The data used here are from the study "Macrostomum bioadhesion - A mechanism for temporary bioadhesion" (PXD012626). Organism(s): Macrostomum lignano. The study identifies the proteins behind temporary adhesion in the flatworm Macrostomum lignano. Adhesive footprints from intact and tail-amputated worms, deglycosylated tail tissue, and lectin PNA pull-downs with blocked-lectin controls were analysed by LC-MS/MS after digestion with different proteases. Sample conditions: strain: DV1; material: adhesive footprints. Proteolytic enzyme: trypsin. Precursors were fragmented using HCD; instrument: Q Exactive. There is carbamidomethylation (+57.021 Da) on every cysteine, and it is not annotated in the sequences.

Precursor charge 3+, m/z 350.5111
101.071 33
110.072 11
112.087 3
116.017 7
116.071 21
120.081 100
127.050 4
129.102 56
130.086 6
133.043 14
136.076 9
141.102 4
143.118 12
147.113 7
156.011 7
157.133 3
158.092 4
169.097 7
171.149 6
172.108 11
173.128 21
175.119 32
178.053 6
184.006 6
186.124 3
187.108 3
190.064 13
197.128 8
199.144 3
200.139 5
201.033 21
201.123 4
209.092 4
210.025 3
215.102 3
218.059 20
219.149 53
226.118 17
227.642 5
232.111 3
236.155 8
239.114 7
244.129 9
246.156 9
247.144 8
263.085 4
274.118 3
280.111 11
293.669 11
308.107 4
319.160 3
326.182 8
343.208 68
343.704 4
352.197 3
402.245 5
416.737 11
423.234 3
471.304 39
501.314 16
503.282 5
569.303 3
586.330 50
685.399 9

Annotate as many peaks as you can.
  175.119 y1 +R
  246.156 y2 +A
  343.208 y3 +P
  172.108 y3(2+)
  471.304 y4 +K
  236.155 y4(2+)
  586.330 y5 +D
  293.669 y5(2+)
  685.399 y6 +V
  416.737 y7(2+) +F
  218.059 b2 +GC
  158.092 y1-NH3
  326.182 y3-NH3
  227.642 y4-NH3(2+)
  569.303 y5-NH3
  190.064 a2
  141.102 internal PA-CO
  169.097 internal PA
  187.108 internal VD-CO
  215.102 internal VD
  219.149 internal FV-CO
  244.129 internal DK
  247.144 internal FV
  280.111 internal CF-CO
  308.107 internal CF
  112.087 R-NH3 immonium
  120.081 F immonium
  133.043 C(cam) immonium

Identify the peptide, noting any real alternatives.
- GCFVDKPAR	99%

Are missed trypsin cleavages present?
No missed sites.

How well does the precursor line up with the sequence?
Since the calculated m/z is 350.5114, the error works out to -0.9 ppm.

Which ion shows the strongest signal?
Peak at m/z 120.081, assigned F immonium: the immonium ion of phenylalanine.